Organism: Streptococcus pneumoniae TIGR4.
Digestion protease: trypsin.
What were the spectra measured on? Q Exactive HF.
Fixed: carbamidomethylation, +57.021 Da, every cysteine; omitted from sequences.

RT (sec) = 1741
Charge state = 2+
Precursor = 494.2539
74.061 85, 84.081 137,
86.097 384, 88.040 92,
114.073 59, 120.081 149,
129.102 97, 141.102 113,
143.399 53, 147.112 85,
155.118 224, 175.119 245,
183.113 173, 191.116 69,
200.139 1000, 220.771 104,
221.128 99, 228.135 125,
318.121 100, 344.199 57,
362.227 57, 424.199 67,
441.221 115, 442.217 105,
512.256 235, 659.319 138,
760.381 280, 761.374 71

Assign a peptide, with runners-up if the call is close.
#1 NITFAHER	0.99

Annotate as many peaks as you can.
74.061: immonium T | 86.097: immonium L/I | 120.081: immonium F | 175.119: y1 | 200.139: a2 | 228.135: b2 | 424.199: y3-NH3 | 441.221: y3 | 512.256: y4 | 659.319: y5 | 760.381: y6

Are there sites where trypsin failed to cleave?
None present.